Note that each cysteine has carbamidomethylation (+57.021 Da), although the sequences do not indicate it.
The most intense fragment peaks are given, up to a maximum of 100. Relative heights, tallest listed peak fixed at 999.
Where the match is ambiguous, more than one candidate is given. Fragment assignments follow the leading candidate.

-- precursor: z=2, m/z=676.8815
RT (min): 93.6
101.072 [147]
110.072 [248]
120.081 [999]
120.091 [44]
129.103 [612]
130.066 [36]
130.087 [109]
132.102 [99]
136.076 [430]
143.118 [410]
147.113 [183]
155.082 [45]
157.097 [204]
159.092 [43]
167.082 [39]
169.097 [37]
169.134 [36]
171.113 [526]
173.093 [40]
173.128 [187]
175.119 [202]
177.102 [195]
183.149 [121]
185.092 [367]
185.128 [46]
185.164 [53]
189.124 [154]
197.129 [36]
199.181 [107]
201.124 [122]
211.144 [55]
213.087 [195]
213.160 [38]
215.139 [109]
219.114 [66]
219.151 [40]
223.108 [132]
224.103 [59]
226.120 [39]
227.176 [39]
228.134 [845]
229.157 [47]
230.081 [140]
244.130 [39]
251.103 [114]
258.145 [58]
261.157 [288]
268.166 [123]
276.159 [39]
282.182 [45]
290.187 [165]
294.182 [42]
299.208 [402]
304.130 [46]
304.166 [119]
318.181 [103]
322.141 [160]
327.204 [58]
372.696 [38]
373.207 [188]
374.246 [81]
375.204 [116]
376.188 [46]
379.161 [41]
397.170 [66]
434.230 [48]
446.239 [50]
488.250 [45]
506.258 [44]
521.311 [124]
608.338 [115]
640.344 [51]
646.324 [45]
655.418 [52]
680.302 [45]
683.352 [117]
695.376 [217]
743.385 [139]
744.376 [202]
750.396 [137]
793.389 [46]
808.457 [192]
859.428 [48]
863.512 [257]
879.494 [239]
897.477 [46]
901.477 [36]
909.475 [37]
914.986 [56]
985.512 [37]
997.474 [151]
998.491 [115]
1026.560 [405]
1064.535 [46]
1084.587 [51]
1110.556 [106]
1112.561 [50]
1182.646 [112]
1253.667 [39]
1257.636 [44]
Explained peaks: 120.08 is immonium F, 129.10 is y1-H2O, 130.09 is y1-NH3, 143.12 is a2, 147.11 is y1, 171.11 is b2, 228.13 is b3, 244.13 is y2-NH3, 261.16 is y2, 299.21 is a4, 304.13 is SSF-H2O internal, 304.17 is GVF internal, 318.18 is VFA internal, 322.14 is SSF internal, 327.20 is b4, 374.25 is y3, 375.20 is FLN internal, 521.31 is y4, 608.34 is y5, 695.38 is y6, 808.46 is y7, 879.49 is y8, 1026.56 is y9, 1182.65 is y11, 1253.67 is y12
Candidate: VAGVFALSSFLNK (99%)
Mods: none
Chemical formula: C64H101N15O17
Calculated mass: 1351.7500 Da
Mass error: -1.1 ppm
Bond coverage: 12 of 12
Protein match: Lysophospholipase-like protein 1 (LYPLAL1, Q5VWZ2)
Neutral mass: 1351.748 Da

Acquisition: Species of origin: Homo sapiens. Experimental condition: material: liver tissue; method: LC-MS/MS, Q Exactive HF. Tandem mass spectra were obtained by HCD.